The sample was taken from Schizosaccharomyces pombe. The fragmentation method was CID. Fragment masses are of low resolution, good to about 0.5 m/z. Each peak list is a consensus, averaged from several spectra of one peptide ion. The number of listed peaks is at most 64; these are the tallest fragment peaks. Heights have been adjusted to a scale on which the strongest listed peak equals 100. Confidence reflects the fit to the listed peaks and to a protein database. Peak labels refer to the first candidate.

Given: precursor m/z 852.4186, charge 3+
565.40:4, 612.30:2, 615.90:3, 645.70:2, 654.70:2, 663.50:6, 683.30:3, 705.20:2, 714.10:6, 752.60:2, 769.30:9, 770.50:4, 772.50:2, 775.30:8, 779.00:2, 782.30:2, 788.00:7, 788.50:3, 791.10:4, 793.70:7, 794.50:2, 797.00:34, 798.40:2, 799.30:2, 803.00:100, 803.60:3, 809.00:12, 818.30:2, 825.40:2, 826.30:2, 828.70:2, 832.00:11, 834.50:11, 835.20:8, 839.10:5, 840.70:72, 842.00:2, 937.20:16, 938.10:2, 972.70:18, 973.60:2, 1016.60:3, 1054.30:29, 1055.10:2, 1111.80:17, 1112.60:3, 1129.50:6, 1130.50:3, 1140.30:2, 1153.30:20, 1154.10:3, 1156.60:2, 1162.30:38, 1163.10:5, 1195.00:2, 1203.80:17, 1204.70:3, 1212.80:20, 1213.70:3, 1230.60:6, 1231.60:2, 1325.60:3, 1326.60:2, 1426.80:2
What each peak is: 612.30 y5+; 683.30 y6+; 1016.60 y9+; 1230.60 y11+; 615.90 y11++; 1325.60 b12+; 663.50 b12++; 839.10 b15++; 937.20 b17++; 972.70 b18++; 1054.30 b19++; 1111.80 b20++; 1162.30 b21++; 775.30 b21+++; 1212.80 b22++; 809.00 b22+++; 1153.30 b21-H2O++; 1203.80 b22-H2O++; 769.30 y14-H2O++ or b21-H2O+++; 1231.60 y11+ iso1; 1326.60 b12+ iso1
Best match: AHFVSTENNEPVTLHPVAYDTTI
Probability correct: 0.99
Mods: none
Elemental formula: C114H171N29O38
Bond coverage: 9 of 22
Stretches of unproven order: A1-V12, T13-L14, P16-V17